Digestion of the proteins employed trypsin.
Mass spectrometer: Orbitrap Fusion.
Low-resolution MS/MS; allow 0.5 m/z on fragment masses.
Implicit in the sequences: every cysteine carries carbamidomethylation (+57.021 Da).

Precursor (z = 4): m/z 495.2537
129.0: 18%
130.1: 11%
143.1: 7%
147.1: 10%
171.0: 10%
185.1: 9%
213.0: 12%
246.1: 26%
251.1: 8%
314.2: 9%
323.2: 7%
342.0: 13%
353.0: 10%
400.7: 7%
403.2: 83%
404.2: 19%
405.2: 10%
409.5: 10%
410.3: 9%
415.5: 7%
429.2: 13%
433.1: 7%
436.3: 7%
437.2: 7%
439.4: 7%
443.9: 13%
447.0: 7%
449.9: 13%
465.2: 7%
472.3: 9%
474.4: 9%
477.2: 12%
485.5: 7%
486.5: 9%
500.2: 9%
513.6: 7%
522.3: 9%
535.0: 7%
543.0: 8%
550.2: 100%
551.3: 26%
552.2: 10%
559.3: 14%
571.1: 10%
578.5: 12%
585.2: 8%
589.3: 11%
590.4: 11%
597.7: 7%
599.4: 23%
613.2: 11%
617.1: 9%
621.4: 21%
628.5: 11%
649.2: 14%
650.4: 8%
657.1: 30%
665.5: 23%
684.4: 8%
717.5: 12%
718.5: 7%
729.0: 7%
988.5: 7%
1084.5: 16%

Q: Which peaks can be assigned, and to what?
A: a1+ or y1-H2O+ = 129.0; y1+ = 147.1; y2+ = 246.1; b3+ = 403.2; b3+ iso1 = 404.2; y12+++ = 443.9; y13+++ = 477.2; b4+ = 550.2; b4+ iso1 = 551.3; y10++ = 559.3; y5+ = 589.3; y11++ = 617.1; b5+ = 649.2; y12++ = 665.5; y6+ = 717.5; y6+ iso1 = 718.5; y9+ = 988.5

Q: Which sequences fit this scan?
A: RMDFVPDESAIKIDDVK, probability 99%

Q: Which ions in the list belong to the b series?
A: b3, b4 and b5.

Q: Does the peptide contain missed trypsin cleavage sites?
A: Missed after R1 and K12; count 2.

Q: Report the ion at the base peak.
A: The peak at m/z 550.2 is b4+: the first 4 residues (RMDF), charge 1+.